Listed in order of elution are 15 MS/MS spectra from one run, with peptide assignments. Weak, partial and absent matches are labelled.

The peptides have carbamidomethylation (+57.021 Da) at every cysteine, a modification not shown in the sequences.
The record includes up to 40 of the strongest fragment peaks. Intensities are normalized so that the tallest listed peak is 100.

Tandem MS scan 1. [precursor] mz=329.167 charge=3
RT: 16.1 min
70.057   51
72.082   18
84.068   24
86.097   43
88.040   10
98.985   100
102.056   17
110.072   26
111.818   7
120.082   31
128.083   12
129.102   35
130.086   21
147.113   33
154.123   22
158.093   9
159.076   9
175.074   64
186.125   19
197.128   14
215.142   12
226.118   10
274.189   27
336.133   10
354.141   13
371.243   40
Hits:
  SEHFNPVR (probable, 90%)
Elemental formula: C43H64N14O13; Calculated monoisotopic mass: 984.4777 Da
Peak identities: y3 371.243; imm. F 120.082; y2 274.189; imm. H 110.072; y3 2+ 186.125; imm. V 72.082; imm. E 102.056; b3 354.141; b3-H2O 336.133; y1-NH3 158.093

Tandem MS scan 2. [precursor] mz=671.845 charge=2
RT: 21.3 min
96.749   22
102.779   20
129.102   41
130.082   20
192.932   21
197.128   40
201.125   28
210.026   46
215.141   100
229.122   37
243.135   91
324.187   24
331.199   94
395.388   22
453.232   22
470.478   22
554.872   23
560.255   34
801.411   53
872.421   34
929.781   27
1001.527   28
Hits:
  ELVEAIQNDPSK (probable, 90%)
Elemental formula: C57H95N15O22; Calculated monoisotopic mass: 1341.6776 Da
Peak identities: a2 215.141; y3 331.199; b2 243.135; y7 801.411; y1-H2O 129.102; b3-H2O 324.187; b4-H2O 453.232

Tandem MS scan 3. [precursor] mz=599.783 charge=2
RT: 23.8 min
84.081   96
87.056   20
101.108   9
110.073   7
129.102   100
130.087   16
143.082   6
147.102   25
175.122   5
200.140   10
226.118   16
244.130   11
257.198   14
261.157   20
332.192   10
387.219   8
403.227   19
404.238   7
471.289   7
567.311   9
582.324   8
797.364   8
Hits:
  KM(ox)EM(ox)FPVER (favoured, 65%)
  SSNIDDYKEK (outside chance, 10%)
  anything else (outside chance, 25%)
More than one sequence is compatible with the scan.
Peak identities under the best match: imm. K-NH3 84.081; y3 403.227; a1 101.108; y1 175.122

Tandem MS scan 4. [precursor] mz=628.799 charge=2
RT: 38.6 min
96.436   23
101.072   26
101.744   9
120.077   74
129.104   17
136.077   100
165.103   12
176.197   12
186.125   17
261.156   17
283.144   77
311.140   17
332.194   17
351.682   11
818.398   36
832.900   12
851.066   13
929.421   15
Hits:
  YFQGSVNEANK (probable, 90%)
Elemental formula: C55H81N15O19; Calculated monoisotopic mass: 1255.5833 Da
Peak identities: imm. Y 136.077; a2 283.144; y8 818.398; imm. Q 101.072; b2 311.140; y3 332.194; y1-H2O 129.104; y2 261.156; y9-NH3 929.421

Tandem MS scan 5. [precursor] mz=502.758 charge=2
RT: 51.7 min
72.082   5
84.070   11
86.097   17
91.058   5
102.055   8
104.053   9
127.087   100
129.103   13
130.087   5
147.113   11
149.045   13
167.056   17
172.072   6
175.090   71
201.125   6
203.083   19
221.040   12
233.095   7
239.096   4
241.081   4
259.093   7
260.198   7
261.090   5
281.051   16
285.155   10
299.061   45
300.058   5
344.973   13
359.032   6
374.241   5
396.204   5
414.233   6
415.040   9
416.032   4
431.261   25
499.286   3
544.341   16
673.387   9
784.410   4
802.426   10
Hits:
  AMEELGNLK (secure, 99%)
Elemental formula: C42H73N11O15S; Calculated monoisotopic mass: 1003.5008 Da
Peak identities: a2 175.090; y4 431.261; b2 203.083; imm. L/I 86.097; y5 544.341; y1-H2O 129.103; y1 147.113; int. LGN 285.155; y7 802.426; imm. M 104.053; y6 673.387; imm. E 102.055; y2 260.198; y4-NH3 414.233; y1-NH3 130.087; y3 374.241; y7-H2O 784.410

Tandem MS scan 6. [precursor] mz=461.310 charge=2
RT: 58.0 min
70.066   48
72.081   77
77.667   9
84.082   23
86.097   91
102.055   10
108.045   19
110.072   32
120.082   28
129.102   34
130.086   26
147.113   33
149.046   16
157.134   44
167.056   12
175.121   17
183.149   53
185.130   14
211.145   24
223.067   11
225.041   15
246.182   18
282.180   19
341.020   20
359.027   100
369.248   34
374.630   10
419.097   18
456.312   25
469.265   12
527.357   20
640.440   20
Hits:
  LAPIAPIVK (secure, 99%)
Elemental formula: C45H80N10O10; Calculated monoisotopic mass: 920.6059 Da
Peak identities: imm. L/I 86.097; imm. V 72.081; int. PI-CO 183.149; imm. P 70.066; a2 157.134; y1-H2O 129.102; y7 2+ 369.248; y1 147.113; y1-NH3 130.086; y4 456.312; int. PI 211.145; imm. K-NH3 84.082; y5 527.357; y6 640.440; b3 282.180; y2 246.182; b2 185.130

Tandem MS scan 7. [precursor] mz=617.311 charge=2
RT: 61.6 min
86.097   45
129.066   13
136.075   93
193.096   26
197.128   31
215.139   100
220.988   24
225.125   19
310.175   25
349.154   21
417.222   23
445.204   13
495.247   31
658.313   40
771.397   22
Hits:
  EIGYLYGQYK (probable, 90%)
Elemental formula: C59H84N12O17; Calculated monoisotopic mass: 1232.6077 Da
Peak identities: a2 215.139; imm. Y 136.075; imm. L/I 86.097; y5 658.313; y4 495.247; y2 310.175; y6 771.397; int. YGQ 349.154; b2-H2O 225.125; b4-H2O 445.204

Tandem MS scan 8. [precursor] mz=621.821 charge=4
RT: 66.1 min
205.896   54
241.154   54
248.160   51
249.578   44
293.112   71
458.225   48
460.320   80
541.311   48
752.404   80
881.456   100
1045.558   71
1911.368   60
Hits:
  VDKDTPVNHQVGDVVEYEIVTK (uncertain, 60%)
  anything else (uncertain, 40%)
Peak identities: y7 881.456; y4 460.320; y2 248.160; b4 458.225

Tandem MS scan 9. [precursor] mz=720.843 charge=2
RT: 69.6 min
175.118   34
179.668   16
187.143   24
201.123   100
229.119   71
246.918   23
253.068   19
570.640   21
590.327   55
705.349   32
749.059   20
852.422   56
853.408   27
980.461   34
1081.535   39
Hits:
  DLMTQFDQSSLR (secure, 99%)
Elemental formula: C60H97N17O22S; Calculated monoisotopic mass: 1439.6715 Da
Peak identities: a2 201.123; b2 229.119; y7 852.422; y5 590.327; y9 1081.535; y8 980.461; y1 175.118; y6 705.349

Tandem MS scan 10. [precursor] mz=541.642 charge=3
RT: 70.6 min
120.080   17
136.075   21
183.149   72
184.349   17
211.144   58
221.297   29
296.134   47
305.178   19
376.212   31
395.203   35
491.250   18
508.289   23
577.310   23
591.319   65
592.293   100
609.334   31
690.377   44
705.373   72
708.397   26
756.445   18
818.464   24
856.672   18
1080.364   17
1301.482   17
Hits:
  TGHVITVPLITDATGK (secure, 99%)
Elemental formula: C72H123N19O23; Calculated monoisotopic mass: 1621.9039 Da
Peak identities: y6 592.293; int. PL-CO 183.149; y7 705.373; b6-H2O 591.319; int. PL 211.144; b3 296.134; b4 395.203; b6 609.334; y4 376.212; b7 708.397; y8 818.464; b5 508.289; y3 305.178; y5 491.250

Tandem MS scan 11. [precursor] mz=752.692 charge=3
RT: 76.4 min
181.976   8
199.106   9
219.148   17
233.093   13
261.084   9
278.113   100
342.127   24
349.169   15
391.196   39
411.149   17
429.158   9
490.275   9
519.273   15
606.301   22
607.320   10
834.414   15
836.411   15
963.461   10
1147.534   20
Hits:
  YNLLPEDSITM(ox)EDLSGLSDK (probable, 90%)
Elemental formula: C96H154N22O38S; Calculated monoisotopic mass: 2255.0515 Da
Peak identities: b2 278.113; b3 391.196; int. PED 342.127; y6 606.301; y11-CH4SO 1147.534; y5 519.273; y8 834.414; y3 349.169; y9 963.461; int. PEDS 429.158; b2-NH3 261.084

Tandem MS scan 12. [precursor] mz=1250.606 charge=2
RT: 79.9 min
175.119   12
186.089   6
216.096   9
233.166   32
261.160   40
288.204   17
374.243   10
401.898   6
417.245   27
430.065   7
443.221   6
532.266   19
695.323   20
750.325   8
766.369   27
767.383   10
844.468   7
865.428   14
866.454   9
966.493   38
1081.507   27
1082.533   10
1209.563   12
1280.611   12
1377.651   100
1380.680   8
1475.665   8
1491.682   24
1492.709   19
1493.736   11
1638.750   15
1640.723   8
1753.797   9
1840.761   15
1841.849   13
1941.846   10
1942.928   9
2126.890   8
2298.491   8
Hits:
  FLIANTSDFNPAQDTVAYDELR (secure, 99%)
Elemental formula: C111H166N28O38; Calculated monoisotopic mass: 2499.1918 Da
Peak identities: y12 1377.651; b2 261.160; y8 966.493; a2 233.166; y9 1081.507; y3 417.245; y6 766.369; y13 1491.682; y5 695.323; y4 532.266; y2 288.204; y14 1638.750; y7 865.428; y1 175.119; y10 1209.563; y11 1280.611; b3 374.243; y17 1941.846; y15 1753.797; int. NT 216.096

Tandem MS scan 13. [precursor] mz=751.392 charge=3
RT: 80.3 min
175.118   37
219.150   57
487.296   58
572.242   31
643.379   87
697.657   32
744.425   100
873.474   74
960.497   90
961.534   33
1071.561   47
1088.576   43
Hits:
  VFGGLTLLDTM(ox)QSETGVQALR (probable, 90%)
Elemental formula: C97H162N26O33S; Calculated monoisotopic mass: 2251.1518 Da
Peak identities: y7 744.425; y9 960.497; y6 643.379; y8 873.474; y4 487.296; a2 219.150; y10-NH3 1071.561; y10 1088.576; y1 175.118

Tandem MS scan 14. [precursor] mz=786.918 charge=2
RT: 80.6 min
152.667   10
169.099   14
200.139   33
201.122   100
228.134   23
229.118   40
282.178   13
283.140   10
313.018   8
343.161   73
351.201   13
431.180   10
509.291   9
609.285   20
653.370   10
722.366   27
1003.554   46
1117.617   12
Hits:
  DININPALIEEFGK (probable, 90%)
Elemental formula: C71H113N17O23; Calculated monoisotopic mass: 1571.8195 Da
Peak identities: a2 201.122; b3 343.161; y9 1003.554; b2 229.118; int. IN-CO 200.139; y6 722.366; int. IN 228.134; y5 609.285; int. PA 169.099; y3 351.201; int. NPA 283.140

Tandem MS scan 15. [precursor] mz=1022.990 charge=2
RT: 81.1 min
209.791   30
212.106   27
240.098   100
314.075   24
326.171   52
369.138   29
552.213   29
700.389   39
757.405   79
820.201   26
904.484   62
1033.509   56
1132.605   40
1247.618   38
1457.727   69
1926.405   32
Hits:
  EQENSPLDVEFGPDDLLK (probable, 90%)
Elemental formula: C89H137N21O34; Calculated monoisotopic mass: 2043.9637 Da
Peak identities: b2-H2O 240.098; y7 757.405; y13 1457.727; y8 904.484; y9 1033.509; int. PLD 326.171; y10 1132.605; y6 700.389; y11 1247.618; b3-H2O 369.138

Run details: Species in the dataset: Streptococcus pneumoniae TIGR4 and Streptococcus pneumoniae D39. The sample: strain: TIGR4; genotype: wild type; material: cell lysate; extract: size-exclusion fractions 4-5, >10 kDa, SDS-PAGE band. Protein cleavage by trypsin. The data come from Q Exactive HF.